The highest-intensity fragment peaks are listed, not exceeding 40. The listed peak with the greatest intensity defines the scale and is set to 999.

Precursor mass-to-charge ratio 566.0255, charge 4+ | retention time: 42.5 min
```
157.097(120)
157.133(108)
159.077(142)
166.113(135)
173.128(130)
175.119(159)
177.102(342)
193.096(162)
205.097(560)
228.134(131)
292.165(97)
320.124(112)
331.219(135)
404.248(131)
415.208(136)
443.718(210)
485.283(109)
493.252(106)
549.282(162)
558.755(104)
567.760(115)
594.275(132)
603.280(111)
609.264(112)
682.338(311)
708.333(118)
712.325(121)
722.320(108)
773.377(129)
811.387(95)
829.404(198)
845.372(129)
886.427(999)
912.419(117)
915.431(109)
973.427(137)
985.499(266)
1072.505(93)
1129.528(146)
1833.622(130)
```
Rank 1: FGVQSERQDSAAVGFDYKEK
Certainty: fairly high
Modifications: none | Molecular formula: C99H149N27O34 | Theoretical neutral mass: 2260.0760 Da | Error: -1.4 ppm | Share of listed intensity explained: 65% | Backbone bonds with an ion: 9 of 19 | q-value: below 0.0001 | Source protein: Src substrate cortactin (CTTN, Q14247) | Taxon: Homo sapiens | Observed mass: 2260.073 Da
Peak identities:
- 157.10: GV internal
- 159.08: SA internal
- 177.10: a(2)
- 205.10: b(2)
- 228.13: VQ internal
- 292.17: YK internal
- 320.12: GFD internal
- 404.25: y(3)
- 415.21: y(6)++
- 443.72: y(7)++
- 493.25: y(8)++
- 558.76: b(10)-H2O++
- 567.76: b(10)++
- 594.28: b(11)-H2O++
- 603.28: b(11)++
- 682.34: y(5)
- 708.33: b(14)-NH3++
- 829.40: y(6)
- 886.43: y(7)
- 915.43: y(16)++
- 985.50: y(8)

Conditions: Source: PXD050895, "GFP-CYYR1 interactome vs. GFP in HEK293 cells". The sample was taken from Homo sapiens. Sample details: strain: HEK293; material: cell lysate; extract: GFP-Trap affinity pull-down. enzyme=trypsin. Mass spectrometer: Q Exactive HF-X. Fragmentation method: HCD.